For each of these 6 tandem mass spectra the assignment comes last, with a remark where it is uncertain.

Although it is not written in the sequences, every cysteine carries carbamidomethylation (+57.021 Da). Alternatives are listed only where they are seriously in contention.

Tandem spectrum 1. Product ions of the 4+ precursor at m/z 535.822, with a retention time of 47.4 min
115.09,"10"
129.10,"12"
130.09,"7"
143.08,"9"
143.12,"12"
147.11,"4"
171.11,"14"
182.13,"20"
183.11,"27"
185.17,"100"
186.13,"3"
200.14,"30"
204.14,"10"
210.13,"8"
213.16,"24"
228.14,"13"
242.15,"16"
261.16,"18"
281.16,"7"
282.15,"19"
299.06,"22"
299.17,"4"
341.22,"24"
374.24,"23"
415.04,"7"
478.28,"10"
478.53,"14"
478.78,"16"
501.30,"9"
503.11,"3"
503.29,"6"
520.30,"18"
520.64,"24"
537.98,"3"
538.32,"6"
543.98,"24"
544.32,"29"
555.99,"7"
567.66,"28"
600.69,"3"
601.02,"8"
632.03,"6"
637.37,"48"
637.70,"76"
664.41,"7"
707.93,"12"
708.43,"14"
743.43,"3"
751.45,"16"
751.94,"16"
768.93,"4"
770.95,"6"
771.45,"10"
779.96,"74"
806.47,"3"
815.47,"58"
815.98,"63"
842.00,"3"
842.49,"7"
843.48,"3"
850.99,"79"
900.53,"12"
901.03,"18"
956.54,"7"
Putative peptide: VIQVAAGSSNLKRVTLELGGK
Certainty: firm
Peaks accounted for:
115.09,"10" <internal AA-CO>
129.10,"12" <y1-H2O>
130.09,"7" <y1-NH3>
143.08,"9" <internal AA>
143.12,"12" <internal VA-CO>
147.11,"4" <y1>
171.11,"14" <internal VA>
182.13,"20" <?>
183.11,"27" <?>
185.17,"100" <a2>
186.13,"3" <y2-H2O>
200.14,"30" <internal QV-CO>
204.14,"10" <y2>
210.13,"8" <?>
213.16,"24" <b2>
228.14,"13" <internal QV>
242.15,"16" <internal IQ>
261.16,"18" <y3>
281.16,"7" <?>
282.15,"19" <?>
299.06,"22" <?>
299.17,"4" <internal QVA>
341.22,"24" <b3>
374.24,"23" <y4>
415.04,"7" <?>
478.28,"10" <y9-NH3++>
478.53,"14" <?>
478.78,"16" <?>
501.30,"9" <y14+++>
503.11,"3" <?>
503.29,"6" <y5>
520.30,"18" <y15+++>
520.64,"24" <y15+++ isotope>
537.98,"3" <?>
538.32,"6" <?>
543.98,"24" <y16+++>
544.32,"29" <y16+++ isotope>
555.99,"7" <?>
567.66,"28" <y17+++>
600.69,"3" <y18+++>
601.02,"8" <?>
632.03,"6" <?>
637.37,"48" <?>
637.70,"76" <?>
664.41,"7" <y12++>
707.93,"12" <y13++>
708.43,"14" <y13++ isotope>
743.43,"3" <?>
751.45,"16" <y14++>
751.94,"16" <?>
768.93,"4" <?>
770.95,"6" <y15-H2O++>
771.45,"10" <y15-NH3++>
779.96,"74" <y15++>
806.47,"3" <y16-H2O++>
815.47,"58" <y16++>
815.98,"63" <y16++ isotope>
842.00,"3" <?>
842.49,"7" <y17-NH3++>
843.48,"3" <?>
850.99,"79" <y17++>
900.53,"12" <y18++>
901.03,"18" <y18++ isotope>
956.54,"7" <?>

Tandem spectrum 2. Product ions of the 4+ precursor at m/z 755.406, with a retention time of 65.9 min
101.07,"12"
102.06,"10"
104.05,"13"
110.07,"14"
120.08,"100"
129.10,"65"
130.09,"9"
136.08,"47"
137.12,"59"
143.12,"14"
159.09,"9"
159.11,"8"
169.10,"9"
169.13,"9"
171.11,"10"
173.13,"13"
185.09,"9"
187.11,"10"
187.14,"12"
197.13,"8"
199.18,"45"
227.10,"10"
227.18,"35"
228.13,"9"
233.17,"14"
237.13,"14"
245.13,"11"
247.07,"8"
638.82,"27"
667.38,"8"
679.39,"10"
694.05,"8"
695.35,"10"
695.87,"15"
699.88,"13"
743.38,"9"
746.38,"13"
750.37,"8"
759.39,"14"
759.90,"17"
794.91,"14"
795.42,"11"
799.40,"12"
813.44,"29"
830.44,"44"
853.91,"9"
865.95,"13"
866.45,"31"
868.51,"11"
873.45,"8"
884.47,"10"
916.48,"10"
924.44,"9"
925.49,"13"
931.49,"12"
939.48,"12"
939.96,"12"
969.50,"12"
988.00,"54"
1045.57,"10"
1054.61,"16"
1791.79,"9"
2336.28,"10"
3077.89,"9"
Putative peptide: LLEFNQGKLPFAAAQIGNSFRNEISPR at M+1
Certainty: fair
Other candidates: LLEFN[Deamidated]QGKLPFAAAQIGNSFRNEISPR (speculative); LLEFNQ[Deamidated]GKLPFAAAQIGNSFRNEISPR (speculative)
Peaks accounted for for the first candidate:
101.07,"12" <imm. Q>
102.06,"10" <imm. E>
104.05,"13" <?>
110.07,"14" <?>
120.08,"100" <imm. F>
129.10,"65" <?>
130.09,"9" <?>
136.08,"47" <?>
137.12,"59" <?>
143.12,"14" <?>
159.09,"9" <?>
159.11,"8" <?>
169.10,"9" <?>
169.13,"9" <?>
171.11,"10" <?>
173.13,"13" <?>
185.09,"9" <?>
187.11,"10" <?>
187.14,"12" <?>
197.13,"8" <?>
199.18,"45" <a2>
227.10,"10" <?>
227.18,"35" <b2>
228.13,"9" <y4-NH3++>
233.17,"14" <?>
237.13,"14" <?>
245.13,"11" <?>
247.07,"8" <?>
638.82,"27" <y11++>
667.38,"8" <?>
679.39,"10" <?>
694.05,"8" <?>
695.35,"10" <?>
695.87,"15" <?>
699.88,"13" <?>
743.38,"9" <?>
746.38,"13" <?>
750.37,"8" <?>
759.39,"14" <y13++>
759.90,"17" <y13++ isotope>
794.91,"14" <y14++>
795.42,"11" <?>
799.40,"12" <?>
813.44,"29" <?>
830.44,"44" <y15++>
853.91,"9" <?>
865.95,"13" <y16++>
866.45,"31" <y16++ isotope>
868.51,"11" <?>
873.45,"8" <?>
884.47,"10" <?>
916.48,"10" <?>
924.44,"9" <?>
925.49,"13" <?>
931.49,"12" <?>
939.48,"12" <y17++>
939.96,"12" <?>
969.50,"12" <?>
988.00,"54" <y18++>
1045.57,"10" <?>
1054.61,"16" <?>
1791.79,"9" <?>
2336.28,"10" <?>
3077.89,"9" <?>

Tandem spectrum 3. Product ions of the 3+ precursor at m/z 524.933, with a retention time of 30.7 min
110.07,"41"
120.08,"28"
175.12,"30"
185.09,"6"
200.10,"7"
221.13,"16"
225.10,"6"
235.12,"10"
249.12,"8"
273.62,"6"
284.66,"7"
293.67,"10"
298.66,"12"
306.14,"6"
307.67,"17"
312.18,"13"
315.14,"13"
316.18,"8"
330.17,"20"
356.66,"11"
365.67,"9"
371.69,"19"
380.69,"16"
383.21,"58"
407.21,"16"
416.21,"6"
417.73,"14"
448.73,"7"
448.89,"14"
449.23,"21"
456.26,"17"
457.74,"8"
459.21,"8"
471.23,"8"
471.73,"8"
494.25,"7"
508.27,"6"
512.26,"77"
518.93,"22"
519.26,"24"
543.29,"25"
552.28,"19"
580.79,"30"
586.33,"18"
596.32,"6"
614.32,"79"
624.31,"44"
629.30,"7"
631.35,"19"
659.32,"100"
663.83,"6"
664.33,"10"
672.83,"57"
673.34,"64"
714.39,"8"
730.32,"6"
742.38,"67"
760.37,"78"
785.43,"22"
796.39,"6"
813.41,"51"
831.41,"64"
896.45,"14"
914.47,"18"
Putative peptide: GRLESAQATFQ[Deamidated]AHR
Certainty: firm
Peaks accounted for:
110.07,"41" <imm. H>
120.08,"28" <imm. F>
175.12,"30" <y1>
185.09,"6" <?>
200.10,"7" <internal AQ>
221.13,"16" <internal TF-CO>
225.10,"6" <?>
235.12,"10" <?>
249.12,"8" <internal TF>
273.62,"6" <?>
284.66,"7" <?>
293.67,"10" <?>
298.66,"12" <b6-H2O++>
306.14,"6" <?>
307.67,"17" <b6++>
312.18,"13" <y2>
315.14,"13" <?>
316.18,"8" <?>
330.17,"20" <y5++>
356.66,"11" <?>
365.67,"9" <?>
371.69,"19" <b7++>
380.69,"16" <y6++>
383.21,"58" <y3>
407.21,"16" <b8++>
416.21,"6" <y7++>
417.73,"14" <?>
448.73,"7" <b9-H2O++>
448.89,"14" <?>
449.23,"21" <b9-NH3++>
456.26,"17" <b4>
457.74,"8" <b9++>
459.21,"8" <?>
471.23,"8" <y8-H2O++>
471.73,"8" <y8-NH3++>
494.25,"7" <y4-H2O>
508.27,"6" <?>
512.26,"77" <y4>
518.93,"22" <p-H2O+++>
519.26,"24" <p-NH3+++>
543.29,"25" <b5>
552.28,"19" <?>
580.79,"30" <?>
586.33,"18" <a6>
596.32,"6" <b6-H2O>
614.32,"79" <b6>
624.31,"44" <?>
629.30,"7" <?>
631.35,"19" <?>
659.32,"100" <y5>
663.83,"6" <?>
664.33,"10" <?>
672.83,"57" <?>
673.34,"64" <?>
714.39,"8" <a7>
730.32,"6" <?>
742.38,"67" <b7>
760.37,"78" <y6>
785.43,"22" <a8>
796.39,"6" <b8-NH3>
813.41,"51" <b8>
831.41,"64" <y7>
896.45,"14" <b9-H2O>
914.47,"18" <b9>

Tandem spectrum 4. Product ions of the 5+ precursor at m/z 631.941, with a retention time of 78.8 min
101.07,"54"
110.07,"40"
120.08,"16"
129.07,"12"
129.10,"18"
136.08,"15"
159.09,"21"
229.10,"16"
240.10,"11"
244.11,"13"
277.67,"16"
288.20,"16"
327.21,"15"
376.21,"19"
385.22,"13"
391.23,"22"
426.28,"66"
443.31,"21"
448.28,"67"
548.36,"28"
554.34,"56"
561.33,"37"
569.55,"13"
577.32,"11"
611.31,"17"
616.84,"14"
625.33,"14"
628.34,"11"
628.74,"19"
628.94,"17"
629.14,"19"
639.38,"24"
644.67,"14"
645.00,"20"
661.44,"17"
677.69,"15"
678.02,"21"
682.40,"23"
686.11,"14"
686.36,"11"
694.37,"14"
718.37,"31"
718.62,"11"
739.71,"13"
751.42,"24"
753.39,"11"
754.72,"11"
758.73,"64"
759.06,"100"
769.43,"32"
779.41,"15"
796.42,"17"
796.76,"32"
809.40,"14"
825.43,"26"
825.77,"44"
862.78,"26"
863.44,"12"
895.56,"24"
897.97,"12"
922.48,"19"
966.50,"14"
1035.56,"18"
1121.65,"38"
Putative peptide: RLGVQQSLGWVHYMIHEPEPHILLFR
Certainty: firm
Peaks accounted for:
101.07,"54" <imm. Q>
110.07,"40" <imm. H>
120.08,"16" <imm. F>
129.07,"12" <?>
129.10,"18" <?>
136.08,"15" <imm. Y>
159.09,"21" <imm. W>
229.10,"16" <?>
240.10,"11" <?>
244.11,"13" <internal GW>
277.67,"16" <b5++>
288.20,"16" <?>
327.21,"15" <b3>
376.21,"19" <b7-H2O++>
385.22,"13" <b7++>
391.23,"22" <y6-NH3++>
426.28,"66" <b4>
443.31,"21" <?>
448.28,"67" <y7++>
548.36,"28" <y4>
554.34,"56" <b5>
561.33,"37" <y9++>
569.55,"13" <?>
577.32,"11" <?>
611.31,"17" <?>
616.84,"14" <y10-H2O++>
625.33,"14" <?>
628.34,"11" <p-H2O^5>
628.74,"19" <?>
628.94,"17" <?>
629.14,"19" <?>
639.38,"24" <?>
644.67,"14" <y15+++>
645.00,"20" <y15+++ isotope>
661.44,"17" <y5>
677.69,"15" <y16+++>
678.02,"21" <y16+++ isotope>
682.40,"23" <b6>
686.11,"14" <?>
686.36,"11" <?>
694.37,"14" <y11++>
718.37,"31" <?>
718.62,"11" <?>
739.71,"13" <y17+++>
751.42,"24" <b7-H2O>
753.39,"11" <?>
754.72,"11" <?>
758.73,"64" <y18+++>
759.06,"100" <y18+++ isotope>
769.43,"32" <b7>
779.41,"15" <?>
796.42,"17" <y19+++>
796.76,"32" <y19+++ isotope>
809.40,"14" <?>
825.43,"26" <y20+++>
825.77,"44" <y20+++ isotope>
862.78,"26" <?>
863.44,"12" <?>
895.56,"24" <y7>
897.97,"12" <y14++>
922.48,"19" <?>
966.50,"14" <y15++>
1035.56,"18" <?>
1121.65,"38" <y9>

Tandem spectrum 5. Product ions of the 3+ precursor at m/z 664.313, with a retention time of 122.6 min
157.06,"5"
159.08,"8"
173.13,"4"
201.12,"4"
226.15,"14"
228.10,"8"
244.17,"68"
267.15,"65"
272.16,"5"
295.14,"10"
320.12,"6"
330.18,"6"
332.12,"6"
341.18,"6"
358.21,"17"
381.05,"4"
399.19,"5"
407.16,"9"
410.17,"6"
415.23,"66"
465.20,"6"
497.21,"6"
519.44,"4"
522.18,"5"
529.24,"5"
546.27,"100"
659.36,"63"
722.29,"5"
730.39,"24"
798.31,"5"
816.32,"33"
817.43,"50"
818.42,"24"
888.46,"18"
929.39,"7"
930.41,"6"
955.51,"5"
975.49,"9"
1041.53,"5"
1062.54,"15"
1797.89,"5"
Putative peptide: FFDSFGN[Deamidated]LSSASAIMGNPK
Certainty: firm
Peaks accounted for:
157.06,"5" <?>
159.08,"8" <internal SA>
173.13,"4" <internal LS-CO>
201.12,"4" <internal LS>
226.15,"14" <y2-H2O>
228.10,"8" <?>
244.17,"68" <y2>
267.15,"65" <a2>
272.16,"5" <internal SAI>
295.14,"10" <b2>
320.12,"6" <internal FGN[Deamidated]>
330.18,"6" <y6++>
332.12,"6" <?>
341.18,"6" <y3-NH3>
358.21,"17" <y3>
381.05,"4" <?>
399.19,"5" <?>
407.16,"9" <internal DSFG>
410.17,"6" <b3>
415.23,"66" <y4>
465.20,"6" <?>
497.21,"6" <b4>
519.44,"4" <?>
522.18,"5" <?>
529.24,"5" <y5-NH3>
546.27,"100" <y5>
659.36,"63" <y6>
722.29,"5" <?>
730.39,"24" <y7>
798.31,"5" <b7-H2O>
816.32,"33" <b7>
817.43,"50" <?>
818.42,"24" <?>
888.46,"18" <y9>
929.39,"7" <?>
930.41,"6" <?>
955.51,"5" <?>
975.49,"9" <y10>
1041.53,"5" <?>
1062.54,"15" <?>
1797.89,"5" <?>

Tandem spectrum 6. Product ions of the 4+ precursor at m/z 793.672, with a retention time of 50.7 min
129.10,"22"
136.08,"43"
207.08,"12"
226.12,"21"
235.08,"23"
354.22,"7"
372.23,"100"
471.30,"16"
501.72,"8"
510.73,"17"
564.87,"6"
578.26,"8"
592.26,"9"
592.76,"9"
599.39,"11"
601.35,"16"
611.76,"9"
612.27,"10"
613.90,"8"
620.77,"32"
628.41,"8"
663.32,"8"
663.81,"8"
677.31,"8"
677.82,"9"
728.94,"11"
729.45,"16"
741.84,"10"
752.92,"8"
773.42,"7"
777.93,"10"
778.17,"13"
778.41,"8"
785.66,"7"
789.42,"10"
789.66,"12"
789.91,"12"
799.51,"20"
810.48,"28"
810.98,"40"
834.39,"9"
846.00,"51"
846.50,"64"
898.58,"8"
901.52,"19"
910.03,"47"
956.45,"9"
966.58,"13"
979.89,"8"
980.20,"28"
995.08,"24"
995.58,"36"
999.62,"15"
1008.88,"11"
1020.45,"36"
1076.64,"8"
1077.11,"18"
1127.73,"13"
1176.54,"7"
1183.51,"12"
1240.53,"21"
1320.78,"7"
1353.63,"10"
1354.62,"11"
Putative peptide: M[Oxidation]SGSGRELGEYGLQAYTEVKTVTVKVPQK
Certainty: firm
Peaks accounted for:
129.10,"22" <y1-H2O>
136.08,"43" <imm. Y>
207.08,"12" <a2>
226.12,"21" <internal PQ>
235.08,"23" <b2>
354.22,"7" <y3-H2O>
372.23,"100" <y3>
471.30,"16" <y4>
501.72,"8" <b10-H2O++>
510.73,"17" <b10++>
564.87,"6" <?>
578.26,"8" <?>
592.26,"9" <b6>
592.76,"9" <?>
599.39,"11" <y5>
601.35,"16" <?>
611.76,"9" <b12-H2O++>
612.27,"10" <b12-NH3++>
613.90,"8" <y11++>
620.77,"32" <b12++>
628.41,"8" <?>
663.32,"8" <?>
663.81,"8" <?>
677.31,"8" <b13++>
677.82,"9" <b13++ isotope>
728.94,"11" <y13++>
729.45,"16" <y13++ isotope>
741.84,"10" <?>
752.92,"8" <?>
773.42,"7" <?>
777.93,"10" <?>
778.17,"13" <?>
778.41,"8" <?>
785.66,"7" <?>
789.42,"10" <p-NH3++++>
789.66,"12" <p-NH3++++ isotope>
789.91,"12" <p-NH3++++ 2nd isotope>
799.51,"20" <y7>
810.48,"28" <y14++>
810.98,"40" <y14++ isotope>
834.39,"9" <b8>
846.00,"51" <y15++>
846.50,"64" <y15++ isotope>
898.58,"8" <y8>
901.52,"19" <y16-NH3++>
910.03,"47" <y16++>
956.45,"9" <b10-CH4SO>
966.58,"13" <y17++>
979.89,"8" <?>
980.20,"28" <?>
995.08,"24" <y18++>
995.58,"36" <y18++ isotope>
999.62,"15" <y9>
1008.88,"11" <y28+++>
1020.45,"36" <b10>
1076.64,"8" <?>
1077.11,"18" <?>
1127.73,"13" <y10>
1176.54,"7" <b12-CH4SO>
1183.51,"12" <b11>
1240.53,"21" <b12>
1320.78,"7" <?>
1353.63,"10" <b13>
1354.62,"11" <b13 isotope>

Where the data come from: The biological material was derived from Homo sapiens. Digestion was done with trypsin. The method of fragmentation was HCD.